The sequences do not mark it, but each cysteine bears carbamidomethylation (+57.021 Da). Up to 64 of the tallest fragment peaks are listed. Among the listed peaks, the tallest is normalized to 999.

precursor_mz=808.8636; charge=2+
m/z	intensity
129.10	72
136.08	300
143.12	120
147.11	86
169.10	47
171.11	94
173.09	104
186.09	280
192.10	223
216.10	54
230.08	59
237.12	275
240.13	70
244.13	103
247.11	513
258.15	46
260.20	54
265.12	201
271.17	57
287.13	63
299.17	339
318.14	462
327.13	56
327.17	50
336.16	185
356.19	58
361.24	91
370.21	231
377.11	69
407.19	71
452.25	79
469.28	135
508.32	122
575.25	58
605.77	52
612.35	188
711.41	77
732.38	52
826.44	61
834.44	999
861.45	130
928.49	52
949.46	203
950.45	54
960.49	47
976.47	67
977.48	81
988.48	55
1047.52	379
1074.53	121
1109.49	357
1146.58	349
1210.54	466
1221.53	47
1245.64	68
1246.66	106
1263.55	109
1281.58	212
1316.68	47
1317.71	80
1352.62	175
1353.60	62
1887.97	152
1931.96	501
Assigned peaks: 147.11 = y1; 260.20 = y2; 361.24 = y3; 508.32 = y4; 834.44 = y7; 949.46 = y8; 1109.49 = y9; 1210.54 = y10; 605.77 = y10^2; 1281.58 = y11; 1352.62 = y12; 265.12 = b2; 336.16 = b3; 407.19 = b4; 129.10 = y1-H2O; 247.11 = b2-H2O; 318.14 = b3-H2O; 237.12 = a2; 173.09 = TA internal; 244.13 = TAA internal; 327.13 = DPN internal; 377.11 = TCD internal; 575.25 = PNDFT internal; 136.08 = immonium Y
What it could be:
* YTAATCDPNDFTLK (prob. 0.99)
Formula: C70H105N17O25S; Bonds covered: 10 of 13; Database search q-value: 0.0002; Protein's organism: Sordaria macrospora; Neutral mass: 1615.713 Da

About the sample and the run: The biological material was derived from Sordaria macrospora. Sample conditions: material: mycelium; medium: biomalt maize medium (BMM), liquid; time: 3 days growth; extract: anti-TagRFP-T pulldown, in-gel tryptic digest. Enzyme: trypsin. The spectra were recorded on Q Exactive HF. Processing: isotope clusters collapsed and converted to charge 1; other peaks left as measured.